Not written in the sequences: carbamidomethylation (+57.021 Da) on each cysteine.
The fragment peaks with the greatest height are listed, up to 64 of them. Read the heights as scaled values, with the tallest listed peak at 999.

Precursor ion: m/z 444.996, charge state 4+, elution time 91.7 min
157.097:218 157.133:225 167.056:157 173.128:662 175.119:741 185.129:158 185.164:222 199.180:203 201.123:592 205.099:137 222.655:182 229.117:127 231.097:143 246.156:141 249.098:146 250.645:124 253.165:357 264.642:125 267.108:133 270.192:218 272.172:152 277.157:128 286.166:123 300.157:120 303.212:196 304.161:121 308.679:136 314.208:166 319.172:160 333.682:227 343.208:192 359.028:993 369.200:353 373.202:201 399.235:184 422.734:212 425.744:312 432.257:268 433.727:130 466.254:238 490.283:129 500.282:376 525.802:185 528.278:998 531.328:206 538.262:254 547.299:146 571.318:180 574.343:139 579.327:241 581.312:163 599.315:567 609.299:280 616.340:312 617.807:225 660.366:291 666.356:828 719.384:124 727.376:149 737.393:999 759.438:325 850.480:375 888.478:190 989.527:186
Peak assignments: 737.393 y6, 528.278 b4, 666.356 y5, 173.128 int(SL-CO), 201.123 int(SL), 599.315 b5, 500.282 a4, 850.480 y7, 253.165 b2-NH3, 369.200 y6²⁺, 425.744 y7²⁺, 616.340 y11-H2O²⁺, 432.257 y3, 579.327 y4, 333.682 y5²⁺, 157.133 int(LA-CO), 270.192 b2, 303.212 y2, 525.802 y9²⁺, 399.235 b3, 571.318 a5, 314.208 int(SLL), 581.312 b5-H2O, 185.129 int(LA), 727.376 b6, 547.299 b10-H2O²⁺, 264.642 b4²⁺, 719.384 y6-H2O, 300.157 b5²⁺
Call: LREEAQSLLASFERK
P(correct): 99%
Also possible: none in contention
Molecular formula: C77H129N23O25 | Backbone bonds with an ion: 11 of 14 | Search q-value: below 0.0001 | Protein: ATP synthase subunit b (atpF, Q5LNH2) | Measured neutral mass: 1775.955 Da | Order not shown by the fragments: L1-R2, S7-L8, R14-K15

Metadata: The study's record names Alteromonas macleodii and Ruegeria pomeroyi DSS-3. Recorded for this sample: strain: DSS-3; material: cells; medium: glucose + acetate. For digestion, trypsin was used. These spectra were measured on Orbitrap Fusion.